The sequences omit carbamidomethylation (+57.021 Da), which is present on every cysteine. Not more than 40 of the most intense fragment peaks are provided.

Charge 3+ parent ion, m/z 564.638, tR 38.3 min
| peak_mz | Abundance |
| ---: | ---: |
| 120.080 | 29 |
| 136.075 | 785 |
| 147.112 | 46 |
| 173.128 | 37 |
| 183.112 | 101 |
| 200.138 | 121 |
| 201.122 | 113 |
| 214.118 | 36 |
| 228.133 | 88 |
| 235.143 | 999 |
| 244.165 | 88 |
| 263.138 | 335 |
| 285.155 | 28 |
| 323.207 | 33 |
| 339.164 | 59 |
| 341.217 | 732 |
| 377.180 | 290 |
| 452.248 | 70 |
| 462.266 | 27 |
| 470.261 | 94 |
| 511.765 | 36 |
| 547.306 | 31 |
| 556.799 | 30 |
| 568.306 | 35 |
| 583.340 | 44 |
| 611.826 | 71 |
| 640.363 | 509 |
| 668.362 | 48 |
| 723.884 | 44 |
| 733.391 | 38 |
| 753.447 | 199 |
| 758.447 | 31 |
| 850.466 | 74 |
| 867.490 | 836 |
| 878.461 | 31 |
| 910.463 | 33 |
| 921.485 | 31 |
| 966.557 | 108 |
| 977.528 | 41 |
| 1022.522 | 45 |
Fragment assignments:
| m/z | ion |
|---|---|
| 147.11 | y_1 +K |
| 733.39 | y_6 |
| 921.49 | y_8 +ST |
| 1022.52 | y_9 +T |
| 511.77 | y_9++ |
| 568.31 | y_10++ +L |
| 611.83 | y_11++ +S |
| 668.36 | y_12++ +L |
| 470.26 | b_4 |
| 723.88 | y_13-NH3++ |
| 339.16 | b_3-H2O |
| 452.25 | b_4-H2O |
| 201.12 | a_2 |
Rank 1: EVQLSLTSTWGSQKK - 90%
Modified residues: none
Formula: C74H122N20O25
Intensity explained: 11%
Backbone bonds with an ion: 7 of 14
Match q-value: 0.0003
Neutral mass: 1690.892 Da

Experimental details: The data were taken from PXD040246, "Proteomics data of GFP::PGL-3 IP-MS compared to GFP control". Origin (species): Caenorhabditis elegans. The sample: material: embryos; treatment: heat stress (26 °C); extract: GFP-Trap immunoprecipitation. The sample was digested using trypsin. The fragmentation method was HCD, and the measurements were made on Orbitrap Exploris 480.